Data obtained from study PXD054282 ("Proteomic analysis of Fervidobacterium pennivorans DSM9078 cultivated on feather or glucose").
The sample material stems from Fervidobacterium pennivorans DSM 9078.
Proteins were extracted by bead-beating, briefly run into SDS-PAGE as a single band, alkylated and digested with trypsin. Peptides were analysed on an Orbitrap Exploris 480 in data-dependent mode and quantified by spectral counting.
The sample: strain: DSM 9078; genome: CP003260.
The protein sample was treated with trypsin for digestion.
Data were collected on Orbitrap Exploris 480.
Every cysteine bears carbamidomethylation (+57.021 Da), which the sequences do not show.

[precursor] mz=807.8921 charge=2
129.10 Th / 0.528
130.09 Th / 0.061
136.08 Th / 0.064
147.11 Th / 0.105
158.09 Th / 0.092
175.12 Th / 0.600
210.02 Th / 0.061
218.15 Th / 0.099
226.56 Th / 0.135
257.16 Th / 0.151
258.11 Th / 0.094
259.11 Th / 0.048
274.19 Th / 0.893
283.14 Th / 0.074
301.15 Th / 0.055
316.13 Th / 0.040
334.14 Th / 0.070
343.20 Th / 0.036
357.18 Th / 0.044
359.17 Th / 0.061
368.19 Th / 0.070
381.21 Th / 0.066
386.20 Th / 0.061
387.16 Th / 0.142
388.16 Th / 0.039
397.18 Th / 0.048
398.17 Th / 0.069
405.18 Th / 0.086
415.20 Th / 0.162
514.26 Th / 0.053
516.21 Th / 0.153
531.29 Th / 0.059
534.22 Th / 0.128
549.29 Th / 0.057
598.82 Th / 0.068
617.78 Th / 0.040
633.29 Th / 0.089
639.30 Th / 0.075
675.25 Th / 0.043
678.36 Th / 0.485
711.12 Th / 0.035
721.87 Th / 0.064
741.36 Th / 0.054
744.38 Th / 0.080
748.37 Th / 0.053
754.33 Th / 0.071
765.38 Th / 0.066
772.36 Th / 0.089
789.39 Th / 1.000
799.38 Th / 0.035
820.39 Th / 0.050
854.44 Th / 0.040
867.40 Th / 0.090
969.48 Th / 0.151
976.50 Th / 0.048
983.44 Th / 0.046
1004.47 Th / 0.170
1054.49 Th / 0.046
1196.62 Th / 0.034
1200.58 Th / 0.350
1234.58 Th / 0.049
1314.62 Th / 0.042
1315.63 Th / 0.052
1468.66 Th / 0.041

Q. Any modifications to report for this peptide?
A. None.

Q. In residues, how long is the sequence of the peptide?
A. Its length is 14 residues.

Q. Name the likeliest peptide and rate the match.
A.
1. GDKNPVHLDEEYAK (firm)

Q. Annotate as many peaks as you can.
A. y1-H2O at 129.10; y1-NH3 at 130.09; imm. Y at 136.08; y1 at 147.11; y2 at 218.15; b3-H2O at 283.14; b3 at 301.15; y3 at 381.21; b4-H2O at 397.18; b4-NH3 at 398.17; b4 at 415.20; b11²⁺ at 617.78; y5 at 639.30; y12²⁺ at 721.87; b7 at 748.37; y6 at 754.33; parent-NH3²⁺ at 799.38; y7 at 867.40; b9 at 976.50; y8 at 1004.47; y10 at 1200.58; b11 at 1234.58; y11 at 1314.62; y11+i at 1315.63; b13 at 1468.66

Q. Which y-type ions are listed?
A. y1, y2, y3, y5, y6, y7, y8, y10, y11 and y12.